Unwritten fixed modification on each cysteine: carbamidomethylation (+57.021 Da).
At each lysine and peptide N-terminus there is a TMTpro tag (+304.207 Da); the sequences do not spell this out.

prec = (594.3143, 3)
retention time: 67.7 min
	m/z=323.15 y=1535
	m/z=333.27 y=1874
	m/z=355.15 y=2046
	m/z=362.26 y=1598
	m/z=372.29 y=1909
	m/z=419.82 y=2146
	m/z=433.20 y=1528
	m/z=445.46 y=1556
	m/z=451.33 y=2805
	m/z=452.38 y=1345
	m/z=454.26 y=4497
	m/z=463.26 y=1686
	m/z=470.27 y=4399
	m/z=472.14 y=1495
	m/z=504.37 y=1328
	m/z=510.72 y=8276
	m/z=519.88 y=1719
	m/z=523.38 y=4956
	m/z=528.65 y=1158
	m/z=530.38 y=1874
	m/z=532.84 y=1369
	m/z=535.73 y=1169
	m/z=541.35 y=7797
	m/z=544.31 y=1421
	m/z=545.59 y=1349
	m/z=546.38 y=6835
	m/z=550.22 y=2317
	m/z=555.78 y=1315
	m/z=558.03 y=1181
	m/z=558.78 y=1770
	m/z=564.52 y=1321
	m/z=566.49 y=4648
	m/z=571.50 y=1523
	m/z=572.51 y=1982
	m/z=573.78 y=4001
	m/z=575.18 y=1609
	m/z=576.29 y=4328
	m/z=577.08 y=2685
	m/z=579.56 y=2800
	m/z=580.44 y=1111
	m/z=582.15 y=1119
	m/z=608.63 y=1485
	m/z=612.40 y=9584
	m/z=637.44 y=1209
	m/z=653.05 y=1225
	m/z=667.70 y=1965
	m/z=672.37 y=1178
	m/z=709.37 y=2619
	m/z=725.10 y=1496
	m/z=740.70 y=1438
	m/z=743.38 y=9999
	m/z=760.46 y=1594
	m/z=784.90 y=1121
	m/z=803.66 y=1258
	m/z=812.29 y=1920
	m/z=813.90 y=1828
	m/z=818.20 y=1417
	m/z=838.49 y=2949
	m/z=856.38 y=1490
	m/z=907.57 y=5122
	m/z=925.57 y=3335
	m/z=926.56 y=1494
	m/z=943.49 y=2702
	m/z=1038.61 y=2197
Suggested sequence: QLYESLMAAHASR
Match probability: 0.99
Elemental formula: C71[13C]7H126N20[15N]2O23S
Calculated monoisotopic mass: 1779.9262 Da
Mass error: -2.9 ppm
Share of listed intensity explained: 48%
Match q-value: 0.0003
Taxon: Homo sapiens
Measured neutral mass: 1779.921 Da
Order not fixed by the main ion series: S12-R13
Matched peaks: 743.38 y7, 612.40 y6, 510.72 b6-H2O++, 541.35 y5, 546.38 b2, 470.27 y4, 576.29 b7-H2O++, 925.57 b5, 838.49 b4, 943.49 y9, 709.37 b3, 1038.61 b6, 372.29 y7++, 333.27 y3, 519.88 b6++, 760.46 b11++, 433.20 b1, 725.10 b10++, 926.56 b5 iso1, 856.38 y8

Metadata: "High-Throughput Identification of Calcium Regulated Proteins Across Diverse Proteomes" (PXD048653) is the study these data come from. The origin of the sample is Homo sapiens. Conditions of this sample: strain: HEK293T; material: cell lysate, soluble fraction after heating; treatment: thermal gradient 42-62 °C (PISA); fraction: 2. Digestion protease: trypsin. MS/MS on Orbitrap Eclipse, fragmentation by CID. Fragment masses are of low resolution, good to about 0.5 m/z.